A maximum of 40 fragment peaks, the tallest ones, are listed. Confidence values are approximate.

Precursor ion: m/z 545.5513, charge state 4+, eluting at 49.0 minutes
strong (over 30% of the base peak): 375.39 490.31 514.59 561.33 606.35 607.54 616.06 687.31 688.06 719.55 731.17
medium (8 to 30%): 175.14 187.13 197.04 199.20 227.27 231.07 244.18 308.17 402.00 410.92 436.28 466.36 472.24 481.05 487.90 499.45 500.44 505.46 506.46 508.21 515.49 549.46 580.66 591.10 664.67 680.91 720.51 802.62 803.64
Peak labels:
175.14: y1
244.18: y2-H2O
308.17: b2
375.39: y3
410.92: b8++ or y11+++
436.28: b4
466.36: y8++ or b9-H2O++
487.90: y13+++
490.31: y4
549.46: b5
561.33: y5
580.66: y10++
606.35: b6
607.54: b6 isotope
616.06: y11++
719.55: b7
720.51: b7 isotope
731.17: y13++
Ranking:
  [+57.0215]-HLAGLGLTEAIDKNKADLSR | 0.45
  H[+57.0215]LAGLGLTEAIDKNKADLSR | 0.25
Positional isomers that this scan does not fully resolve.
Precursor neutral mass: 2178.176 Da

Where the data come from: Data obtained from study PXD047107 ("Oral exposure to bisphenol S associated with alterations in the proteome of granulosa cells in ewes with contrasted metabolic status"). The biological material was derived from Ovis aries. Enzyme used for proteolysis: trypsin. The spectra were recorded on LTQ Orbitrap Velos. Fragments were measured at unit resolution, so match them within 0.5 m/z.